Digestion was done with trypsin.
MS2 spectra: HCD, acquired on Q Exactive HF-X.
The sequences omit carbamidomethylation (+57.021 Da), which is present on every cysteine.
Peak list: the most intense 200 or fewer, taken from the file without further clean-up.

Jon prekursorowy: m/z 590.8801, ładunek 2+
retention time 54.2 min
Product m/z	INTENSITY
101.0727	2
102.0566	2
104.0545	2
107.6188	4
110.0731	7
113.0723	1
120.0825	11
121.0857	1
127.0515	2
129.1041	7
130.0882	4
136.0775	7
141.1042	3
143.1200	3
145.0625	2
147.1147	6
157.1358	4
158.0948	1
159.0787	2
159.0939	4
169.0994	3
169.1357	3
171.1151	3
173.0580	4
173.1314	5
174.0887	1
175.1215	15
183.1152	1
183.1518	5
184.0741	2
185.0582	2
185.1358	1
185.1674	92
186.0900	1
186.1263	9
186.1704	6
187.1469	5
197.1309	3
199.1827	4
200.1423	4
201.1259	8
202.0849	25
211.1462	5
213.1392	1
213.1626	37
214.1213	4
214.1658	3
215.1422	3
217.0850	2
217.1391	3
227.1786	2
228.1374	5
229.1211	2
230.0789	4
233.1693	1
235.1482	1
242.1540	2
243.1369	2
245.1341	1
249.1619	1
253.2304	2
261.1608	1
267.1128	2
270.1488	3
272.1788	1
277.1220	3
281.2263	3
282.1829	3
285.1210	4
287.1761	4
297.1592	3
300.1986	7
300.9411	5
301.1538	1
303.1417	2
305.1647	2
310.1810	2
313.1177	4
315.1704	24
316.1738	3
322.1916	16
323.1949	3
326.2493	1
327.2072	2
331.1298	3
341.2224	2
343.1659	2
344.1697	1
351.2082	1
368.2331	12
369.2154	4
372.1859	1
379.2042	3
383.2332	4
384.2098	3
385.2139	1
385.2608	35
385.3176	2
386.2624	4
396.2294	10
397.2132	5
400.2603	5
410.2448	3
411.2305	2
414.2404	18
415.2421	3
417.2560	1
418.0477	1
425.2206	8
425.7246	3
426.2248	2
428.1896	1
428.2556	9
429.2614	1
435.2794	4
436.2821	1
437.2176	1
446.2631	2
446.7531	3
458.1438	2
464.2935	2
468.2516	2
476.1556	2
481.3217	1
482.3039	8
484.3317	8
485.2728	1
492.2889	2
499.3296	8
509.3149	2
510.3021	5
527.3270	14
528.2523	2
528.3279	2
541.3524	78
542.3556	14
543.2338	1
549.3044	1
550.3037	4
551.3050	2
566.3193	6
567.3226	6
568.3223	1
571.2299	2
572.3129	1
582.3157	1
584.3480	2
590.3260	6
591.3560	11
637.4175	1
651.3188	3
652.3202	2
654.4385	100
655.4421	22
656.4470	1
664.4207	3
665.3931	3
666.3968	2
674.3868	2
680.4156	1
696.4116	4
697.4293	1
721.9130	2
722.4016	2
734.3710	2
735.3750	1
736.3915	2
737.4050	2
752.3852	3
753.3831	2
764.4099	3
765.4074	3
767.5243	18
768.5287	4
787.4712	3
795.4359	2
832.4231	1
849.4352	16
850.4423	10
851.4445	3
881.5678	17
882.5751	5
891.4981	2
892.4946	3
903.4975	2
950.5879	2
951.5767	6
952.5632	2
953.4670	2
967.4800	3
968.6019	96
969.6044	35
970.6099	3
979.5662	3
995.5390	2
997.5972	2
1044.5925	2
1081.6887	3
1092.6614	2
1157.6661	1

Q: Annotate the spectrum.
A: 175.1215 -> y1 +R; 385.2608 -> y3 +PL; 484.3317 -> y4 +V; 541.3524 -> y5 +G; 654.4385 -> y6 +I; 767.5243 -> y7 +I; 881.5678 -> y8 +N; 968.6019 -> y9 +S; 1081.6887 -> y10 +I; 213.1626 -> b2 +VI; 300.1986 -> b3 +S; 414.2404 -> b4 +N; 527.3270 -> b5 +I; 697.4293 -> b7 +IG; 158.0948 -> y1-NH3; 368.2331 -> y3-NH3; 637.4175 -> y6-NH3; 950.5879 -> y9-H2O; 951.5767 -> y9-NH3; 282.1829 -> b3-H2O; 396.2294 -> b4-H2O; 397.2132 -> b4-NH3; 509.3149 -> b5-H2O; 510.3021 -> b5-NH3; 185.1674 -> a2; 499.3296 -> a5; 143.1200 -> internal IG-CO; 169.1357 -> internal VP-CO; 171.1151 -> internal IG; 173.1314 -> internal IS-CO; 174.0887 -> internal SN-CO; 183.1152 -> internal IS-H2O; 183.1518 -> internal PL-CO; 184.0741 -> internal SN-H2O; 197.1309 -> internal VP; 199.1827 -> internal II-CO; 200.1423 -> internal NI-CO; 201.1259 -> internal IS; 202.0849 -> internal SN; 211.1462 -> internal PL; 227.1786 -> internal II; 228.1374 -> internal NI; 297.1592 -> internal ISN-H2O; 315.1704 -> internal ISN; 341.2224 -> internal NII; 428.2556 -> internal ISNI; 186.1704 -> a2 iso1; 214.1658 -> b2 iso1; 316.1738 -> internal ISN iso1; 386.2624 -> y3 iso1; 415.2421 -> b4 iso1; 429.2614 -> internal ISNI iso1; 528.3279 -> b5 iso1; 542.3556 -> y5 iso1; 655.4421 -> y6 iso1; 656.4470 -> y6 iso2; 768.5287 -> y7 iso1; 882.5751 -> y8 iso1; 969.6044 -> y9 iso1; 970.6099 -> y9 iso2

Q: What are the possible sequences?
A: VISNIIGVPLR, 99%

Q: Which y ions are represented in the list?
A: y1, y3, y4, y5, y6, y7, y8, y9 and y10.